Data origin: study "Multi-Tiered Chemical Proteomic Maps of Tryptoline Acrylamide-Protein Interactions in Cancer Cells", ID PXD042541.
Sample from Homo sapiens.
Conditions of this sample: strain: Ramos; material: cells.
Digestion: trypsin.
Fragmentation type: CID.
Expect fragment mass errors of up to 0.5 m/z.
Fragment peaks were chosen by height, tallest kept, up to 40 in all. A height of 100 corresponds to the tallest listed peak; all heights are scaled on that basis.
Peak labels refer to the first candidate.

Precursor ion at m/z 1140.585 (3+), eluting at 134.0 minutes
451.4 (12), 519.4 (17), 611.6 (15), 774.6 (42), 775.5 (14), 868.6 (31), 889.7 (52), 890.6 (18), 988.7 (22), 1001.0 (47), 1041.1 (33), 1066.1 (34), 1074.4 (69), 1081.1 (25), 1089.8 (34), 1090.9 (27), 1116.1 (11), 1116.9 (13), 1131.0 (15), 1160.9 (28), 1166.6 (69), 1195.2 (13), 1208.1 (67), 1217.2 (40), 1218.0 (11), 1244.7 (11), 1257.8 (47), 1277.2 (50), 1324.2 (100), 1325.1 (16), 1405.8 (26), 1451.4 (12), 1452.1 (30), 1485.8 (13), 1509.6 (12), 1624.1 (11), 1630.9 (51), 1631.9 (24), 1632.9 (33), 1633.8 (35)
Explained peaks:
y1+: 451.4
y2+: 611.6
y3+: 774.6
y4+: 889.7
y5+: 988.7
y6+: 1089.8
y7+: 1160.9
y22++: 1451.4
b2+: 519.4
b5+: 868.6
b15++: 1001.0
b16++: 1074.4
b17++: 1131.0
y3+ 13C: 775.5
y4+ 13C: 890.6
y6+ 13C: 1090.9
Candidate: [TMTpro]-VDAYDRPELSLGSYEFLATVDYC[Carbamidomethyl]K[TMTpro]
How sure: 99%
Next best: none
PTMs: a TMTpro tag on the N-terminus, carbamidomethylation on C23 and a TMTpro tag on K24; Share of listed intensity explained: 37%; Bonds covered: 11 of 23; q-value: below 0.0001; Residues the ladder does not order: V1-D2, A3-D5, R6-E15